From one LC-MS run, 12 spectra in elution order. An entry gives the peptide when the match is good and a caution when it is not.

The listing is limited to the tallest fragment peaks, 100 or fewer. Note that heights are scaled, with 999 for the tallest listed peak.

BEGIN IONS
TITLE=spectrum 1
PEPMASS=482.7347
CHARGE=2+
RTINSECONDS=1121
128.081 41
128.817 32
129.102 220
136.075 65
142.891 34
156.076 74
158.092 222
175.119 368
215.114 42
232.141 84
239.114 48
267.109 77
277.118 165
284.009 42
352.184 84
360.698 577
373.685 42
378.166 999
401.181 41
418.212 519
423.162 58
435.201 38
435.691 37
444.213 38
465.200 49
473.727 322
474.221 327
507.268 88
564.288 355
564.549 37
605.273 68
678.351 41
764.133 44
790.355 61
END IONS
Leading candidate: EDRGFQGR
Est. probability: 99%
Chemical formula: C39H61N15O14 | Precursor error: +2.7 ppm | Intensity explained: 59% | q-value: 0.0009 | Protein: Gamma-crystallin D (CRYGD, P07320) | Residues: 8-15
Fragment assignments: y1 at 175.12 | y2 at 232.14 | y4 at 507.27 | y5 at 564.29 | y6²⁺ at 360.70 | y7²⁺ at 418.21 | b3 at 401.18 | b5 at 605.27 | b7 at 790.36 | y1-NH3 at 158.09 | y2-NH3 at 215.11 | y6-NH3²⁺ at 352.18 | p-H2O²⁺ at 473.73 | p-NH3²⁺ at 474.22

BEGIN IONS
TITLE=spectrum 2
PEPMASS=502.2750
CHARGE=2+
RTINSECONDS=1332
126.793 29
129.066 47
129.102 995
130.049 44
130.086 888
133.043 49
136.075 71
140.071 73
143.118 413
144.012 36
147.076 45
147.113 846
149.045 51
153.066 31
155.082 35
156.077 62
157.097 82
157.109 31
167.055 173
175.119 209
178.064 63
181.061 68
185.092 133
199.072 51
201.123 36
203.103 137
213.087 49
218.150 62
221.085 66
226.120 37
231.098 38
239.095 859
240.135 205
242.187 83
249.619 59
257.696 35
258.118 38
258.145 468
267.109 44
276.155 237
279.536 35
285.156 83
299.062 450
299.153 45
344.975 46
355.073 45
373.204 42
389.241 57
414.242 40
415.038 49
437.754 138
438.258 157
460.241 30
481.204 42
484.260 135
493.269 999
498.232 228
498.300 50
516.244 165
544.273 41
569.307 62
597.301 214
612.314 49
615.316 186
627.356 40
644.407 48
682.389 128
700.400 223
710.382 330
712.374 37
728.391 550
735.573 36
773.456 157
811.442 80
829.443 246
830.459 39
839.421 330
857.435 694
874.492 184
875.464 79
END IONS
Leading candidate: ETERVLEK
Est. probability: 99%
Chemical formula: C42H74N12O16 | Precursor error: +0.9 ppm | Intensity explained: 63% | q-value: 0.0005 | Protein: Filensin (BFSP1, Q12934) | Residues: 280-287
Fragment assignments: y1 at 147.11 | y2 at 276.16 | y3 at 389.24 | y5 at 644.41 | y6 at 773.46 | y7 at 874.49 | y7²⁺ at 437.75 | b2 at 231.10 | b4 at 516.24 | b5 at 615.32 | b6 at 728.39 | b7 at 857.44 | y1-H2O at 129.10 | y1-NH3 at 130.09 | y2-H2O at 258.15 | b2-H2O at 213.09 | b4-H2O at 498.23 | b4-H2O²⁺ at 249.62 | b5-H2O at 597.30 | b5-H2O²⁺ at 299.15 | b6-H2O at 710.38 | b7-H2O at 839.42 | a2 at 203.10 | a6 at 700.40 | a7 at 829.44 | p-H2O²⁺ at 493.27 | ERVL internal at 498.30

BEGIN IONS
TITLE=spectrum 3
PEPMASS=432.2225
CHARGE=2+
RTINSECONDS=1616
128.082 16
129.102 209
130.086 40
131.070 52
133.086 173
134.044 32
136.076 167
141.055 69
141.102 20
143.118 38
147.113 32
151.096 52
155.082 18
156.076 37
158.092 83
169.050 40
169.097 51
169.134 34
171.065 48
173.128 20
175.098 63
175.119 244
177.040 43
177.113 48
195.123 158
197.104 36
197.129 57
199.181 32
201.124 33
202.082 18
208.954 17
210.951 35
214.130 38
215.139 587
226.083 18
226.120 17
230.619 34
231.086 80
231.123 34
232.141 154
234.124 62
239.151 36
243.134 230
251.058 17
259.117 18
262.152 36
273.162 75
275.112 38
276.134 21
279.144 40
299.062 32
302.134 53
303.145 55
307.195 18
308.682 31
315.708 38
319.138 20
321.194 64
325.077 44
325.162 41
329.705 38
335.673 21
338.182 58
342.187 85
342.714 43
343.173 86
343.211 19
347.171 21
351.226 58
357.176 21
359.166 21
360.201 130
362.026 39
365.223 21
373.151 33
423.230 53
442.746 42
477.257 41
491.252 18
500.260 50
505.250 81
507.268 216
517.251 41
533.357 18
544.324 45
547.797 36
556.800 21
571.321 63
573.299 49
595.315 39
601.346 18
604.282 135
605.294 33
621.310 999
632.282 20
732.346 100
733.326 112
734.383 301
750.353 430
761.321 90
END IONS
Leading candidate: LENFQGR
Est. probability: 99%
Chemical formula: C37H58N12O12 | Precursor error: +0.8 ppm | Intensity explained: 48% | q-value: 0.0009 | Protein: Beta-crystallin B1 (CRYBB1, P53674) | Residues: 66-72
Fragment assignments: y1 at 175.12 | y2 at 232.14 | y3 at 360.20 | y4 at 507.27 | y5 at 621.31 | y6 at 750.35 | b2 at 243.13 | b3 at 357.18 | y1-NH3 at 158.09 | y2-H2O at 214.13 | y3-H2O at 342.19 | y3-NH3 at 343.17 | y5-NH3 at 604.28 | y6-H2O at 732.35 | y6-NH3 at 733.33 | a2 at 215.14 | FQ internal at 276.13

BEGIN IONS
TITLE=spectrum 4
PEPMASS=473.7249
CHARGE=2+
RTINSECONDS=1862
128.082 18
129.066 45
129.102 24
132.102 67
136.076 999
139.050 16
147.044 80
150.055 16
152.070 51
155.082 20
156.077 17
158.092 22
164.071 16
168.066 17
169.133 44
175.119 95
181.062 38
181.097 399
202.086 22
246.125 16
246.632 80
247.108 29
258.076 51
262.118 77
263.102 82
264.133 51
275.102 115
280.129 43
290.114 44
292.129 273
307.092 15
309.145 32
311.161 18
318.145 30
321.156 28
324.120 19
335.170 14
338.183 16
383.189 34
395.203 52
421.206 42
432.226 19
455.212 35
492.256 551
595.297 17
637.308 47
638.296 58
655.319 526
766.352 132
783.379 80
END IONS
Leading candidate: YQYPGYR
Est. probability: 99%
Chemical formula: C45H59N11O12 | Precursor error: +0.8 ppm | Intensity explained: 68% | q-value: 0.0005
Fragment assignments: y1 at 175.12 | y2 at 338.18 | y3 at 395.20 | y4 at 492.26 | y4²⁺ at 246.63 | y5 at 655.32 | y6 at 783.38 | b2 at 292.13 | y1-NH3 at 158.09 | y2-NH3 at 321.16 | y5-NH3 at 638.30 | y6-NH3 at 766.35 | b2-NH3 at 275.10 | a2 at 264.13 | PG internal at 155.08 | YPG internal at 318.15 | Y immonium at 136.08

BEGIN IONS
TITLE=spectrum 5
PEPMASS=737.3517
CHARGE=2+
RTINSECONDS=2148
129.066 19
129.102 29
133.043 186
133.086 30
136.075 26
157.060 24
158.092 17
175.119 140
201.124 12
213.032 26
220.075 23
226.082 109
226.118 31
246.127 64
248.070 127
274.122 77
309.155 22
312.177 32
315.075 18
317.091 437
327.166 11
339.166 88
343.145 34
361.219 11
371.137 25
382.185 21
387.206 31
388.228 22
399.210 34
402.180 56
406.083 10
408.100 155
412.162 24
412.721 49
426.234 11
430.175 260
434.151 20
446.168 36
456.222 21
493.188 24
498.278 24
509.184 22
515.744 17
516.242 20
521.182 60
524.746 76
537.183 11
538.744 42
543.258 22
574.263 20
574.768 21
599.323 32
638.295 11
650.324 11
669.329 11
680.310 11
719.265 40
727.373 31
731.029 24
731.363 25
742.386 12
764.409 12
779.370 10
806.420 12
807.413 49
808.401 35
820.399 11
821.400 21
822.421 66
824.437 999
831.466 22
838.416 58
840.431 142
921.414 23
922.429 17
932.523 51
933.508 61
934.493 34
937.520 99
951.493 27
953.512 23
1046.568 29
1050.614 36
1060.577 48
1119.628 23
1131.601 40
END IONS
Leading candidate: no peptide assigned

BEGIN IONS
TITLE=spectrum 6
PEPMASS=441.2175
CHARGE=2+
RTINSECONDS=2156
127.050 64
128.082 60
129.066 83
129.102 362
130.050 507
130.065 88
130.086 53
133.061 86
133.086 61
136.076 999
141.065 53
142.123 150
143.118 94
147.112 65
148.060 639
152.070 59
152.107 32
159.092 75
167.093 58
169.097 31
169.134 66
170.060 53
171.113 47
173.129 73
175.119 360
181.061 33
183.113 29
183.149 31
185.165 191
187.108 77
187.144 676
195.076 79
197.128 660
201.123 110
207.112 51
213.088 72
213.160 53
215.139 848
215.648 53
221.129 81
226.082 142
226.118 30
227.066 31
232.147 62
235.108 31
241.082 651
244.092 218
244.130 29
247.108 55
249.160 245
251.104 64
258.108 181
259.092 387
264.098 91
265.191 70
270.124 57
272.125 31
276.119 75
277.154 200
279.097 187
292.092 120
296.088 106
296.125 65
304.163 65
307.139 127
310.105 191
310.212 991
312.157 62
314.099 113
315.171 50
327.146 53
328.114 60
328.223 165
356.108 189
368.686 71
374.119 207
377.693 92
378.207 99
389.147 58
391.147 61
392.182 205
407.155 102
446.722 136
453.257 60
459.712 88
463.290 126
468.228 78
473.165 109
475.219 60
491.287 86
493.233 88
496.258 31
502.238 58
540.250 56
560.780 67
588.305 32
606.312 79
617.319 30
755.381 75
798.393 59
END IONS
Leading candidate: ITIYDQE
Est. probability: 95%
Chemical formula: C39H60N8O15 | Precursor error: +3.0 ppm | Intensity explained: 55% | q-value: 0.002 | Protein: Beta-crystallin A3 (CRYBA1, P05813) | Residues: 33-39
Fragment assignments: y1 at 148.06 | y2 at 276.12 | y3 at 391.15 | b2 at 215.14 | b3 at 328.22 | b4 at 491.29 | b5 at 606.31 | y1-H2O at 130.05 | y2-H2O at 258.11 | y2-NH3 at 259.09 | y3-NH3 at 374.12 | b2-H2O at 197.13 | b3-H2O at 310.21 | b5-H2O at 588.31 | a2 at 187.14 | a4 at 463.29 | DQ internal at 244.09 | IY-CO internal at 249.16 | YD-CO internal at 251.10 | IY internal at 277.15 | YD internal at 279.10 | IYD internal at 392.18 | YDQ internal at 407.16 | TIYD internal at 493.23 | Y immonium at 136.08

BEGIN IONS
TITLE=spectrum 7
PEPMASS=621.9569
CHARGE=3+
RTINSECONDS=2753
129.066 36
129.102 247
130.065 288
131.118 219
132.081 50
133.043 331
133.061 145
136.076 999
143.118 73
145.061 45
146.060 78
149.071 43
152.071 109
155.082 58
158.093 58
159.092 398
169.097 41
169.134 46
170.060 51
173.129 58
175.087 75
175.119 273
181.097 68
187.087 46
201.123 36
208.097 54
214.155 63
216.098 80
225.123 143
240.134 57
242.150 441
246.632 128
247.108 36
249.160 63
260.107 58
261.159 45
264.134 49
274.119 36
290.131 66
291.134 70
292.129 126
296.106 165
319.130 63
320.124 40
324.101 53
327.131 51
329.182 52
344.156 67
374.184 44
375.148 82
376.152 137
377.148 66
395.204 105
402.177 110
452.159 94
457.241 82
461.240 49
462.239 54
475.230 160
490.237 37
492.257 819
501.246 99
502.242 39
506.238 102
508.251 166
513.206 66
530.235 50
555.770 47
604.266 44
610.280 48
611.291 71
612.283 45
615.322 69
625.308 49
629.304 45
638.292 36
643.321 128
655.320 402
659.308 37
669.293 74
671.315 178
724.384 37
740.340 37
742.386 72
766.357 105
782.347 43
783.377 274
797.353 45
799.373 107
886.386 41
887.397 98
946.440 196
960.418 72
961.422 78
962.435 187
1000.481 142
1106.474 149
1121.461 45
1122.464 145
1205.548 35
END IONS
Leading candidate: none found

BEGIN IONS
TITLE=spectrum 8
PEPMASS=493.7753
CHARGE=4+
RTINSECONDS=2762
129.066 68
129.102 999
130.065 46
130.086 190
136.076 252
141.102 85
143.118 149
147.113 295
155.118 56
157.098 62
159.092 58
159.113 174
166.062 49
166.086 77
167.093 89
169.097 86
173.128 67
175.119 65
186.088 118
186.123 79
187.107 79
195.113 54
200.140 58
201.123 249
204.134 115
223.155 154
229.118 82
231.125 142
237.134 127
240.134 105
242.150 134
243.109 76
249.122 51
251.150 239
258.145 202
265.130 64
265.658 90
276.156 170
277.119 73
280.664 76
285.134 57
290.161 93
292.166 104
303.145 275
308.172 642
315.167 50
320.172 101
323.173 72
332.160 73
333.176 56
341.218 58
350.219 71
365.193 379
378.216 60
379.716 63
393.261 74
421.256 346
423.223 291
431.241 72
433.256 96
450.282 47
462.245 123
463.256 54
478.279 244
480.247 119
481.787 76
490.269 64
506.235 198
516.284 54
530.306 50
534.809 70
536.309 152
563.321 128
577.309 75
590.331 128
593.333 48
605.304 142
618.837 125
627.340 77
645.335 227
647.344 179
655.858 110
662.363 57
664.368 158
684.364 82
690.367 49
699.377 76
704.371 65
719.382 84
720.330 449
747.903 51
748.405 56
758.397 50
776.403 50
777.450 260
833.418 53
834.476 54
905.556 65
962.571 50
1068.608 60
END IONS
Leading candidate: [Carbamidomethyl]-AVHLPSGGQYKIQIFEK
Est. probability: 70%
Close rivals: AVH[Carbamidomethyl]LPSGGQYKIQIFEK (confidence 10%); another sequence or form (confidence 20%)
Too few site-determining ions to place the modification firmly.
Protein: Gamma-crystallin S (CRYGS, P22914) | Residues: 85-101
Fragment assignments under the best match: y1 at 147.11 | y2 at 276.16 | y3 at 423.22 | y4 at 536.31 | y5 at 664.37 | y6 at 777.45 | y7 at 905.56 | y8 at 1068.61 | y8²⁺ at 534.81 | y10²⁺ at 627.34 | y11²⁺ at 655.86 | y12²⁺ at 699.38 | y13²⁺ at 747.90 | b1 at 129.07 | b3 at 365.19 | b4 at 478.28 | b6 at 662.36 | b7 at 719.38 | b8 at 776.40 | y1-H2O at 129.10 | y1-NH3 at 130.09 | y2-H2O at 258.15 | y5-NH3 at 647.34 | y9-NH3²⁺ at 590.33 | y10-NH3²⁺ at 618.84 | y12-H2O²⁺ at 690.37 | b8-H2O at 758.40 | a2 at 200.14 | a4 at 450.28 | a8 at 748.41 | GGQ internal at 243.11 | VHL internal at 350.22 | Y immonium at 136.08

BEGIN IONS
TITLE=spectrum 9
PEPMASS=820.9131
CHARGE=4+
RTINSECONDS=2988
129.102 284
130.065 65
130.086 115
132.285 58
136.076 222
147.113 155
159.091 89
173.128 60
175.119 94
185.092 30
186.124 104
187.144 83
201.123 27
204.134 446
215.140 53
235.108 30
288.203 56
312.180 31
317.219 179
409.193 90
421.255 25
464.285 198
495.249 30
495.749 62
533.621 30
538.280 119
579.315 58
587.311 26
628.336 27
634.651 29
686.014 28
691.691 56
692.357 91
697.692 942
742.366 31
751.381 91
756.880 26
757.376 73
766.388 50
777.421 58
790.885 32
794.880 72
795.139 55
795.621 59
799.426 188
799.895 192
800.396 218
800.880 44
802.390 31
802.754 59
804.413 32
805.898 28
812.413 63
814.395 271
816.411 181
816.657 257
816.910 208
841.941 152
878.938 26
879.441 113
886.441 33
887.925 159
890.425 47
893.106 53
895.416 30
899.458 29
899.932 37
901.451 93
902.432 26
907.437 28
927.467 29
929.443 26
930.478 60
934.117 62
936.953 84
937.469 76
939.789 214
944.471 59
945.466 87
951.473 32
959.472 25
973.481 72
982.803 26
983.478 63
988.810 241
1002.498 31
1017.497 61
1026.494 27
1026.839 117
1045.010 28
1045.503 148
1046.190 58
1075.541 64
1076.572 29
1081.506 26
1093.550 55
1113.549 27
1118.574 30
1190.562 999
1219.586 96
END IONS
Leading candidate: LTSFRPAAC[Carbamidomethyl]AN[Deamidated]HRDSRLTIFEQEN[Deamidated]FLGK
Est. probability: 80%
Close rivals: another sequence or form (confidence 20%)
Fragment assignments: y1 at 147.11 | y2 at 204.13 | y3 at 317.22 | y4 at 464.29 | y5 at 579.32 | y14²⁺ at 841.94 | y15²⁺ at 899.46 | y17³⁺ at 697.69 | b2 at 215.14 | b10 at 1075.54 | b10²⁺ at 538.28 | b11 at 1190.56 | b13²⁺ at 742.37 | b13³⁺ at 495.25 | b18³⁺ at 686.01 | b23³⁺ at 901.45 | b24³⁺ at 939.79 | b25³⁺ at 988.81 | b26³⁺ at 1026.49 | b27³⁺ at 1045.50 | y1-H2O at 129.10 | y1-NH3 at 130.09 | y2-H2O at 186.12 | b14-H2O²⁺ at 790.89 | a2 at 187.14 | p-H2O⁴⁺ at 816.41 | p-NH3⁴⁺ at 816.66 | SF internal at 235.11 | N[Deamidated]HR internal at 409.19 | p-NH3⁴⁺+i at 816.91

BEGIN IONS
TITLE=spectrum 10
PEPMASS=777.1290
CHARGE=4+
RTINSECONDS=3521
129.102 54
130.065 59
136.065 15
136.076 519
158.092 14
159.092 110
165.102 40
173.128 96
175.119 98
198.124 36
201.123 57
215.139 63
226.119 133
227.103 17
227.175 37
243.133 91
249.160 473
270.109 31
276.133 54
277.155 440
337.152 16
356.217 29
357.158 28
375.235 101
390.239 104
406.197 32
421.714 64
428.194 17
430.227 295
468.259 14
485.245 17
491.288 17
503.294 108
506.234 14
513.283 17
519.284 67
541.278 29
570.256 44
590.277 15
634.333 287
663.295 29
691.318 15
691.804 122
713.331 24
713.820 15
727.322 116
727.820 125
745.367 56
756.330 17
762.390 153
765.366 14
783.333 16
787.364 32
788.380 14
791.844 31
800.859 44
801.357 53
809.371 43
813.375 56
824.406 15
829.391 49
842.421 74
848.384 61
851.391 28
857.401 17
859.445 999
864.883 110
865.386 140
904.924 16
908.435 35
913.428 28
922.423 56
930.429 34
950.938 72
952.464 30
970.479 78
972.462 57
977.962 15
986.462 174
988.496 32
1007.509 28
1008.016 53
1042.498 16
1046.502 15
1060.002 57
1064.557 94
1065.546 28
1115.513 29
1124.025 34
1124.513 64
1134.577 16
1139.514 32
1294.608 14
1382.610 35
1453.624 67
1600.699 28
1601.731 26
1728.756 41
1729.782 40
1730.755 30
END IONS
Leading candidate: YLLEPGDFRHWNEWGAFQPQMQSLR
Est. probability: 99%
Chemical formula: C143H201N39O38S | Precursor error: +4.9 ppm | Intensity explained: 70% | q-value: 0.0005 | Protein: Beta-crystallin B1 (CRYBB1, P53674) | Residues: 206-230
Fragment assignments: y1 at 175.12 | y3 at 375.24 | y4 at 503.29 | y5 at 634.33 | y6 at 762.39 | y7 at 859.45 | y7²⁺ at 430.23 | y9 at 1134.58 | b2 at 277.16 | b3 at 390.24 | b4 at 519.28 | b7 at 788.38 | b13²⁺ at 829.39 | b14²⁺ at 922.42 | b15²⁺ at 950.94 | b16²⁺ at 986.46 | b17²⁺ at 1060.00 | b18²⁺ at 1124.03 | y1-NH3 at 158.09 | y6-NH3 at 745.37 | y7-NH3 at 842.42 | y7-NH3²⁺ at 421.71 | y8-NH3 at 970.48 | y8-H2O²⁺ at 485.25 | y15-H2O²⁺ at 930.43 | b14-H2O²⁺ at 913.43 | b18-NH3²⁺ at 1115.51 | a2 at 249.16 | a4 at 491.29 | SL-CO internal at 173.13 | QP-CO internal at 198.12 | SL internal at 201.12 | LE-CO internal at 215.14 | QP internal at 226.12 | EP internal at 227.10 | LL internal at 227.18 | LE internal at 243.13 | PGD internal at 270.11 | FQ internal at 276.13 | LLE internal at 356.22 | PQM internal at 357.16 | Y immonium at 136.08 | W immonium at 159.09

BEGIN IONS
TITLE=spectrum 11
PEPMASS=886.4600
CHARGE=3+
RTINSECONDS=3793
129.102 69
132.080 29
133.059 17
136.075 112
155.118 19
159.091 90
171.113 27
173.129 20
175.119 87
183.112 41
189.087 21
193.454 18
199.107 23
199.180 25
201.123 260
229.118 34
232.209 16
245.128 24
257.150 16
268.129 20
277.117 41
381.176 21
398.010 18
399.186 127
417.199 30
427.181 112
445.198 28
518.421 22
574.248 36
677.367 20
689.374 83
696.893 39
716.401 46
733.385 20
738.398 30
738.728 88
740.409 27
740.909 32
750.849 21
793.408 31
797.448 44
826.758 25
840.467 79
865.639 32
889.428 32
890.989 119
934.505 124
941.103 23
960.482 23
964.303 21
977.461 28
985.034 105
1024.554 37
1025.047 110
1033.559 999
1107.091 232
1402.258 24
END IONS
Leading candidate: ESDLFPTSTSLSPFYLRPPSFLR
Est. probability: 90%
Chemical formula: C124H185N29O36 | Precursor error: +1.7 ppm | Intensity explained: 72% | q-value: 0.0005 | Protein: Alpha-crystallin B chain (CRYAB, P02511) | Residues: 34-56
Fragment assignments: y1 at 175.12 | y6 at 716.40 | y11²⁺ at 696.89 | y12²⁺ at 740.41 | y14²⁺ at 840.47 | y15²⁺ at 890.99 | y16²⁺ at 934.51 | y17²⁺ at 985.03 | y18²⁺ at 1033.56 | y19²⁺ at 1107.09 | b4 at 445.20 | y18-H2O²⁺ at 1024.55 | y18-NH3²⁺ at 1025.05 | b4-H2O at 427.18 | b5-H2O at 574.25 | a2 at 189.09 | a4 at 417.20 | PT-CO internal at 171.11 | SL-CO internal at 173.13 | SL-H2O internal at 183.11 | PT internal at 199.11 | SL internal at 201.12 | DL internal at 229.12 | FP internal at 245.13 | Y immonium at 136.08 | y12²⁺+i at 740.91

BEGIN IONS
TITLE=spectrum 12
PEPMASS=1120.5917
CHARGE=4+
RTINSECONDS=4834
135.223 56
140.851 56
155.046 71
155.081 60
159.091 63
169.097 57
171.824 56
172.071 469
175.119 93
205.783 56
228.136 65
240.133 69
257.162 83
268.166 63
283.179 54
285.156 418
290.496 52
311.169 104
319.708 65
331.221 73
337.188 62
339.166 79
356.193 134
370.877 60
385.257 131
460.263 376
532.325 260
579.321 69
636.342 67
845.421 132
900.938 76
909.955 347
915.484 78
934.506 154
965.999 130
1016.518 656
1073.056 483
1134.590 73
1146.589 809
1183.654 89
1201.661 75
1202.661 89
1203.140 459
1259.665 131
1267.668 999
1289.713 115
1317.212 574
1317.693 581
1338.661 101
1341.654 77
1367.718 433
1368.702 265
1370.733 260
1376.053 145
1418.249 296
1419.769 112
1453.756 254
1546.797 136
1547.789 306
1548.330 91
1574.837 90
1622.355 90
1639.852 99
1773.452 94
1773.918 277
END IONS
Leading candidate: GNLALNTLHPAVSVGQ[Deamidated]ATTVEIFLTLQFVLC[Carbamidomethyl]IFATYDERR
Est. probability: 80%
Close rivals: GNLALNTLHPAVSVGQATTVEIFLTLQFVLC[Carbamidomethyl]IFATYDERR isolated at M+1 (confidence 10%)
Deamidation and a 13C precursor both add about 1 Da.
Protein: Lens fiber major intrinsic protein (MIP, P30301) | Residues: 114-153
Fragment assignments under the best match: y1 at 175.12 | y2 at 331.22 | y3 at 460.26 | y13²⁺ at 845.42 | y15²⁺ at 966.00 | y16²⁺ at 1016.52 | y17²⁺ at 1073.06 | y18²⁺ at 1146.59 | y19²⁺ at 1203.14 | y20²⁺ at 1267.67 | y21²⁺ at 1317.21 | y22²⁺ at 1367.72 | y23²⁺ at 1418.25 | y24²⁺ at 1453.76 | y26²⁺ at 1546.80 | y28²⁺ at 1639.85 | y31²⁺ at 1773.45 | b2 at 172.07 | b3 at 285.16 | b4 at 356.19 | b9 at 934.51 | b12 at 1201.66 | y14-NH3²⁺ at 900.94 | b2-NH3 at 155.05 | b4-NH3 at 339.17 | b12-H2O at 1183.65 | b13-NH3²⁺ at 636.34 | b14-NH3 at 1370.73 | b19-NH3²⁺ at 915.48 | a3 at 257.16 | PA internal at 169.10 | NL internal at 228.14 | PAV internal at 268.17 | b12+i at 1202.66

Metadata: The biological material was derived from Homo sapiens. Proteins were subjected to digestion with trypsin. Instrument used: Q Exactive. Fragmentation used: HCD.